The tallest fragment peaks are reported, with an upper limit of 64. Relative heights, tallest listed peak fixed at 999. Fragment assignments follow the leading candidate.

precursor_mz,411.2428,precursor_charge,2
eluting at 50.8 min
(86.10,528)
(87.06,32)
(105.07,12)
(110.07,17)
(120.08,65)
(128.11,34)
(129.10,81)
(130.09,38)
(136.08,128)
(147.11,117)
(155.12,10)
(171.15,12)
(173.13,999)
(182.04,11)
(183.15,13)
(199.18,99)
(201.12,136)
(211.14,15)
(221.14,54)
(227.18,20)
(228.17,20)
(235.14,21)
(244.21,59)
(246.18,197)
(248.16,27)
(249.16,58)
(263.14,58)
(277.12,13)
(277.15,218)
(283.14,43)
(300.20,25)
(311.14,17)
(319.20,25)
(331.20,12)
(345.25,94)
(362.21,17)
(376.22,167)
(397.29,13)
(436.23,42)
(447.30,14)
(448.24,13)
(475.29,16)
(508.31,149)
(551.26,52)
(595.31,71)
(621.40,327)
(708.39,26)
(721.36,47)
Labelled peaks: 147.11 is y1 | 248.16 is y2 | 319.20 is y3 | 448.24 is y4 | 595.31 is y5 | 708.39 is y6 | 227.18 is b2 | 129.10 is y1-H2O | 130.09 is y1-NH3 | 199.18 is a2 | 86.10 is immonium L/I | 120.08 is immonium F
Leading candidate: LLFEATK
Match confidence: 0.99
PTMs: none | Chemical formula: C39H64N8O11 | Error: +1.9 ppm | Matched intensity: 26% | From protein: RING-type domain-containing protein (EHI_159840, B1N2V3) | Position in protein: 725-731 | Measured neutral mass: 820.471 Da | Order not fixed by the main ion series: none

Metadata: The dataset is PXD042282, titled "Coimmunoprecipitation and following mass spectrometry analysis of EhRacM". The sample analysed here came from Entamoeba histolytica HM-1:IMSS. Sample details: strain: HM-1:IMSS; material: trophozoites; genotype: empty vector (pEhEx-HA mock); treatment: DSP crosslinking; medium: BIS medium; extract: anti-HA co-immunoprecipitation eluate. Digestion was done with trypsin. Instrument = Orbitrap Fusion Lumos.